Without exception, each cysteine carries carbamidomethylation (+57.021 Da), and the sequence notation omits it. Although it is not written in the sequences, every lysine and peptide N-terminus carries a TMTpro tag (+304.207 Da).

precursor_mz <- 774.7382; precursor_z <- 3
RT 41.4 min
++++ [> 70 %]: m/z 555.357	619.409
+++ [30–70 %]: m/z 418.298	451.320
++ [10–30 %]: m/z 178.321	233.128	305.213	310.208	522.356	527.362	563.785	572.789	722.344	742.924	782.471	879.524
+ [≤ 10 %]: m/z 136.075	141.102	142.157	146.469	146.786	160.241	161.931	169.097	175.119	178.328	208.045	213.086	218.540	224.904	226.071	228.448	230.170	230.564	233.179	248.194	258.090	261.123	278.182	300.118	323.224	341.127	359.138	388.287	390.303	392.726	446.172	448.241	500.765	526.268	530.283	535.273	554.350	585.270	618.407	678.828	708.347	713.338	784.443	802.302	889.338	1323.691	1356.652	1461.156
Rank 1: LHPCTSSGPDSPYPAK
Conf.: 99%
Elemental formula: C90[13C]14H162N22[15N]4O31S
Calculated mass: 2321.1971 Da
Share of listed intensity explained: 72%
Precursor neutral mass: 2321.193 Da
Peak labels: 136.08 immonium Y, 141.10 int PA-CO, 169.10 int PA, 213.09 int PD, 233.13 int PY-CO, 258.09 int PC, 261.12 int PY, 278.18 b2++, 300.12 int PDS, 305.21 cleaved tag, 310.21 y3++, 341.13 int PCT-H2O, 359.14 int PCT, 390.30 a1+, 418.30 b1+, 446.17 int PCTS, 448.24 b5-H2O++, 451.32 y1+, 500.77 b6++, 522.36 y2+, 527.36 a2+, 535.27 b7-H2O++, 555.36 b2+, 563.79 b8-H2O++, 572.79 b8++, 619.41 y3+, 678.83 b10++, 713.34 b11-H2O++, 722.34 b11++, 782.47 y4+, 879.52 y5+, 1356.65 b10+

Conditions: Source organism: Homo sapiens. Sample details: strain: SK-N-BE(2)C; material: cells; medium: DMEM with 10% fetal bovine serum; mixed conditions: Regorafenib vs DMSO vehicle, DHODH shRNA knockdown vs LacZ control; fraction: fraction 7. Digestion: trypsin. MS2 spectra: HCD, acquired on Orbitrap Fusion Lumos.